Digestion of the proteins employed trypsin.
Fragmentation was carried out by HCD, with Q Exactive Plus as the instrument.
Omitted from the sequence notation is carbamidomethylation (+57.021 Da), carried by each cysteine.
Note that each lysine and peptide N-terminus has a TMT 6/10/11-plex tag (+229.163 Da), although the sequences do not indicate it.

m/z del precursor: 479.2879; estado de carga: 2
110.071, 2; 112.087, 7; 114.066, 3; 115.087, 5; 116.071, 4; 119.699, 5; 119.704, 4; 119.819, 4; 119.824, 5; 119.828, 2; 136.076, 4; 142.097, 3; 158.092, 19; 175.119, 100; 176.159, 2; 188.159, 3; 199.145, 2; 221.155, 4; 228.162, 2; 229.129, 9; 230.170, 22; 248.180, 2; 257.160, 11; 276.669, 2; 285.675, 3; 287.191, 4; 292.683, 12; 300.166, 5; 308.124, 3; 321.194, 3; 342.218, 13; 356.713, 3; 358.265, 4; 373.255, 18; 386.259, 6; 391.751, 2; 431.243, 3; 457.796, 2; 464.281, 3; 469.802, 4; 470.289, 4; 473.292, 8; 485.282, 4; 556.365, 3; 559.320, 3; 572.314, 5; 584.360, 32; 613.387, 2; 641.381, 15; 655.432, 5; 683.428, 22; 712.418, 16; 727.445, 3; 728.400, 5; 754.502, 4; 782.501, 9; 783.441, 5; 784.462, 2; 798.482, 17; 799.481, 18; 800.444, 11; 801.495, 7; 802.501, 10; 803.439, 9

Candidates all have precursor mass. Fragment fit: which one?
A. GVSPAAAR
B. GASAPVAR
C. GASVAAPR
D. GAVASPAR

Answer: A
How many b and y ions does each candidate match? 8 for A, 5 for B, 4 for C and 4 for D.

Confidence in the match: secure, 99%
Peak identities:
| m/z | ion |
|---|---|
| 175.119 | y1 |
| 230.170 | tag ion |
| 158.092 | y1-17 |
| 712.418 | b6 |
| 641.381 | b5 |
| 229.129 | y2-17 |
| 473.292 | b3 |
| 112.087 | immonium R-17 |
| 386.259 | b2 |
| 300.166 | y3-17 |
| 572.314 | y6 |
| 287.191 | b1 |
| 358.265 | a2 |
| 485.282 | y5 |
| 613.387 | a5 |